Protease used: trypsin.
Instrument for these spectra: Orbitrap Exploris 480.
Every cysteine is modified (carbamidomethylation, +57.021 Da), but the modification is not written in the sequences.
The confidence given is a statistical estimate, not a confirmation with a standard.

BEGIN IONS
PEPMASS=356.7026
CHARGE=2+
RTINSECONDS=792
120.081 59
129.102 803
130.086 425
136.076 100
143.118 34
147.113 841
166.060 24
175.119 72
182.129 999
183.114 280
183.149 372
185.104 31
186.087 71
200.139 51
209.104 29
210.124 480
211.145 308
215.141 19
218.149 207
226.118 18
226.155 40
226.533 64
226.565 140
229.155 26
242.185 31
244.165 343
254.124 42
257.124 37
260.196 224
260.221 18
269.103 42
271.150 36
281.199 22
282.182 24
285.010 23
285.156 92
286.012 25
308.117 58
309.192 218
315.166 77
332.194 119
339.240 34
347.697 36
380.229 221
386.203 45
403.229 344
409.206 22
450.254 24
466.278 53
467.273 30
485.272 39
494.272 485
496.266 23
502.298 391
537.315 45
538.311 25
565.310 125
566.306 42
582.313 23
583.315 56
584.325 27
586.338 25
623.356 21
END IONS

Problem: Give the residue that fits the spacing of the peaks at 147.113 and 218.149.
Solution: Gap 71.036: alanine (A), residue mass 71.037.

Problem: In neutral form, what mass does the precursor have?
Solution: That works out to 711.391 Da: (m/z − 1.00728) × 2.

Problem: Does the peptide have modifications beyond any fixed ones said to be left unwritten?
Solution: Yes, cyclisation to pyroglutamate on the N-terminus.

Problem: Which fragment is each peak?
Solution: 147.113 -> y1+ +K; 218.149 -> y2+ +A; 332.194 -> y3+ +N; 403.229 -> y4+ +A; 502.298 -> y5+ +V; 129.102 -> y1-H2O+; 130.086 -> y1-NH3+; 200.139 -> y2-H2O+; 315.166 -> y3-NH3+; 386.203 -> y4-NH3+; 485.272 -> y5-NH3+; 183.114 -> a2+; 282.182 -> a3+; 347.697 -> precursor-H2O++; 257.124 -> internal ANA; 285.156 -> internal VAN

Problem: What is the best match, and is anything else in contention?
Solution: [Gln->pyro-Glu]-QVVANAK 0.99